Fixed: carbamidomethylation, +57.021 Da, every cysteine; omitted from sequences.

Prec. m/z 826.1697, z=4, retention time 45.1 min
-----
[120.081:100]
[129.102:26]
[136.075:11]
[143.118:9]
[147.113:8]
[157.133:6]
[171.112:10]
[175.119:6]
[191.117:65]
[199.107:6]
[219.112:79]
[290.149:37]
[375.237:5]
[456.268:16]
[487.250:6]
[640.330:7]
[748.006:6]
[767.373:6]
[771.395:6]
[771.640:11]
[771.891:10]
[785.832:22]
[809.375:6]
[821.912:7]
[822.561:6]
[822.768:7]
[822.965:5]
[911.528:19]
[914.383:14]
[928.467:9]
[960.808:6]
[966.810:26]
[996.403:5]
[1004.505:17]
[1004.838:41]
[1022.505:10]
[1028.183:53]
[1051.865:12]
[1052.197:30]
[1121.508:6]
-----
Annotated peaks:
imm. F 120.081
y1-H2O 129.102
y1 147.113
a2 191.117
b2 219.112
b3 290.149
y8^2 456.268
y8 911.528
y23^3 928.467
y24^3 966.810
y25^3 1004.505
y25^3 iso1 1004.838
y26^3 1028.183
y27^3 1051.865
y27^3 iso1 1052.197
ID: FAALDNEEEDKEEEIIKEKEPPKQGKEK with an M+1 precursor
Confidence: probable
Other contenders: n/a
Matched intensity: 73%; Bond coverage: 7 of 27; Precursor neutral mass: 3300.650 Da (M+1 peak)

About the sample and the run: The analysed material came from Homo sapiens. Conditions of this sample: method: strong cation exchange fractionation; extract: strong cation exchange peptide fraction; fraction: SCX fraction 5. The digestion used trypsin. Peptides were fragmented with HCD.